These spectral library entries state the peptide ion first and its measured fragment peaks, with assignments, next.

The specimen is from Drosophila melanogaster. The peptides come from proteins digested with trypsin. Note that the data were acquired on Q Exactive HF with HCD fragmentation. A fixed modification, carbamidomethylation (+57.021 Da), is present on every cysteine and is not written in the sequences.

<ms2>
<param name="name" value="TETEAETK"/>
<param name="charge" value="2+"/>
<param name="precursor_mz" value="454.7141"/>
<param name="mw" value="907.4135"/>
<x>64.016 64.019 64.024 64.030 64.048 64.057 64.092 66.771 66.787 69.704 69.722 70.066 72.082 74.061 84.045 84.081 86.097 87.056 88.040 101.071 102.056 110.072 126.187 129.103 130.087 140.071 147.113 156.077 157.061 159.077 168.066 170.045 171.077 175.119 181.060 183.114 185.056 185.072 185.091 187.073 197.104 198.088 199.072 201.087 203.103 208.072 211.145 213.087 216.076 216.098 219.925 219.953 225.098 226.082 226.121 230.150 231.098 243.109 244.093 248.161 255.147 260.107 262.140 281.114 284.124 302.135 309.107 315.642 324.157 341.218 343.162 347.120 349.170 357.226 359.192 377.204 380.163 390.155 406.191 409.695 413.161 415.182 418.159 422.152 431.179 437.176 448.241 475.213 493.226 516.237 517.226 529.219 546.253 559.275 564.263 566.261 577.285 660.322 663.333 678.332</x>
<abundance>25 29 28 30 28 28 30 25 26 26 28 64 320 373 226 198 123 208 206 104 276 164 25 364 126 244 307 108 62 88 181 36 36 68 64 22 85 76 207 27 70 60 124 32 999 62 30 87 23 458 113 151 258 259 27 82 467 65 456 429 22 27 113 71 83 92 74 89 28 104 109 26 74 26 73 64 35 26 155 36 23 69 24 31 24 27 201 27 294 38 25 37 31 31 487 28 102 24 183 343</abundance>
<label>"" "" "" "" "" "" "" "" "" "" "" "" "" "a1" "immonium E-H2O" "immonium K-NH3" "" "" "" "" "immonium E" "" "" "y1-H2O" "y1-NH3" "" "y1" "" "" "" "" "" "" "" "" "" "" "" "" "" "" "" "" "" "a2" "" "" "b2-H2O" "" "" "" "" "" "" "" "y2-H2O" "b2" "" "" "y2" "" "" "" "" "int. TEA-H2O" "int. TEA" "" "" "" "" "" "" "" "" "y3-H2O" "y3" "" "" "" "" "" "" "" "" "int. ETEA" "" "y4" "" "" "" "" "" "" "y5-H2O" "" "" "y5" "y6-H2O" "" "y6"</label>
</ms2>
Assignment confidence: 99%